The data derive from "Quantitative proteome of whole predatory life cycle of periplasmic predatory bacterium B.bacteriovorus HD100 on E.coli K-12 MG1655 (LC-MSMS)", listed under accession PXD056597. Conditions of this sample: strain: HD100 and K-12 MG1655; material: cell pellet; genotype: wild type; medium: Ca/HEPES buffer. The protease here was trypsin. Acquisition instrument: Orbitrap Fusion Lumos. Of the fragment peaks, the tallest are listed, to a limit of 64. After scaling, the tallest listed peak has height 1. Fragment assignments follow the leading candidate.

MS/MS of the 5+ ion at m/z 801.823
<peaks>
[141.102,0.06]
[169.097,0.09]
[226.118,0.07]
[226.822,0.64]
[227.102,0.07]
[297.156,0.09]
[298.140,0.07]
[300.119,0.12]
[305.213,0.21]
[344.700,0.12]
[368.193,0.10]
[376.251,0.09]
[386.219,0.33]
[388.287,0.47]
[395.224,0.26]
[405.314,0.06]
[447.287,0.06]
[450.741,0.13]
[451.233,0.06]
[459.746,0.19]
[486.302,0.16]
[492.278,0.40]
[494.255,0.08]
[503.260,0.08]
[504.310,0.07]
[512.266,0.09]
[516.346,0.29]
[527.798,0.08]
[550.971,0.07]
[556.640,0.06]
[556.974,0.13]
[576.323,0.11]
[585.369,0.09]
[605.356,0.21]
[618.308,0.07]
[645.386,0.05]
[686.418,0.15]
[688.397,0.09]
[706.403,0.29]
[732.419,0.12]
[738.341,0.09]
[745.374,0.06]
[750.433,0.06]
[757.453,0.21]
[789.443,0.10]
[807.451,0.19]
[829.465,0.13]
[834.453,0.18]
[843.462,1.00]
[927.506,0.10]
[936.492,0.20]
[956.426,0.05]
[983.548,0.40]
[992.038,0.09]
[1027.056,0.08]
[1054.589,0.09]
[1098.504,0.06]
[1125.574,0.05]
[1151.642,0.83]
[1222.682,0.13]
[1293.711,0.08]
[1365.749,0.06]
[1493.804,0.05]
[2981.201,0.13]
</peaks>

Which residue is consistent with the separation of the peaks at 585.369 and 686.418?
The interval measures 101.049 and matches threonine (T), residue mass 101.048.

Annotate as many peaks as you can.
843.462 (b11^2), 1151.642 (y11), 983.548 (y9), 492.278 (y9^2), 706.403 (b5), 757.453 (y7), 605.356 (b4), 305.213 (whole tag), 936.492 (b7), 807.451 (b6), 834.453 (b11-18^2), 486.302 (y4), 686.418 (y6), 1222.682 (y12), 576.323 (y11^2), 927.506 (b13^2), 789.443 (b6-18), 368.193 (PAGAA internal), 1054.589 (y10), 169.097 (PA internal), 376.251 (b1), 585.369 (y5), 297.156 (PAGA internal), 688.397 (b5-18), 1293.711 (y13), 527.798 (y10^2), 1027.056 (b16^2), 504.310 (b3), 298.140 (APE internal), 226.118 (PAG internal), 227.102 (PE internal), 141.102 (PA-28 internal), 750.433 (SETK[TMTpro] internal), 447.287 (b2), 1493.804 (y15)

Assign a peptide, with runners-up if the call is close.
1. [TMTpro]-AAGTTTESETK[TMTpro]PAGAATEGTAEAAAPAPEATVTPIR, 0.99

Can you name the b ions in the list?
b1, b2, b3, b4, b5, b6, b7, b11, b13 and b16.

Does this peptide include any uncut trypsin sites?
No site was missed.

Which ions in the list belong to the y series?
y4, y5, y6, y7, y9, y10, y11, y12, y13 and y15.